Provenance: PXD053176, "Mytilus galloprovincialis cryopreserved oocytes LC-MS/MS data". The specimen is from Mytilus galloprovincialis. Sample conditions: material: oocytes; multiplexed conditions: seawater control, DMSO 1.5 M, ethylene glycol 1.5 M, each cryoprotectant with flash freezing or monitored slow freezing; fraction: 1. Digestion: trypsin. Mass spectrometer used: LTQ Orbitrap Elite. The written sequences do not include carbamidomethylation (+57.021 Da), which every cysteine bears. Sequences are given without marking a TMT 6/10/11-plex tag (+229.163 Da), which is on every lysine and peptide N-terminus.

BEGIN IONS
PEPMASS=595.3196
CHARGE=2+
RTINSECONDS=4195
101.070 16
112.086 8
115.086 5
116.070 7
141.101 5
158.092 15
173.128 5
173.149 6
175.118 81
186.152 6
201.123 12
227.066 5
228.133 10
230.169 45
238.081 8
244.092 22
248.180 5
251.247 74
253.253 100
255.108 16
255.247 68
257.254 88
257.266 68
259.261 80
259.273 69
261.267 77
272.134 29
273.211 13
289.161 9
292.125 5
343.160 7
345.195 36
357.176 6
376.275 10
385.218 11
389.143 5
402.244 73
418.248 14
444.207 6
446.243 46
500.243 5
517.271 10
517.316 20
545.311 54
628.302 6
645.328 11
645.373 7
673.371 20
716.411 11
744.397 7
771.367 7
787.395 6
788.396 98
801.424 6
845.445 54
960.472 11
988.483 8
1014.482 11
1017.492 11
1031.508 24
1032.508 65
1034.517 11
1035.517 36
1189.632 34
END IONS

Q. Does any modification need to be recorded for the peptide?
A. None to report.

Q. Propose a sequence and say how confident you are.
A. DTVQDLNR
Reliability: 99%

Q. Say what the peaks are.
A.
* 101.07 = Q immonium
* 112.09 = R-NH3 immonium
* 158.09 = y1-NH3+
* 175.12 = y1+
* 230.17 = tag ion
* 272.13 = y2-NH3+
* 289.16 = y2+
* 343.16 = int VQD
* 345.20 = b1+
* 357.18 = int QDL
* 385.22 = y3-NH3+
* 402.24 = y3+
* 418.25 = a2+
* 444.21 = int TVQD
* 446.24 = b2+
* 500.24 = y4-NH3+
* 517.27 = y4+
* 517.32 = a3+
* 545.31 = b3+
* 628.30 = y5-NH3+
* 645.33 = y5+
* 645.37 = a4+
* 673.37 = b4+
* 744.40 = y6+
* 771.37 = b5-NH3+
* 788.40 = b5+
* 845.45 = y7+
* 1189.63 = parent+

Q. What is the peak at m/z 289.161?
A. The ion observed at m/z 289.161 is y2+. It represents the last 2 residues (NR), charge 1+.

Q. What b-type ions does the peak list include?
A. b1, b2, b3, b4 and b5.

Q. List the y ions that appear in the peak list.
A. y1, y2, y3, y4, y5, y6 and y7.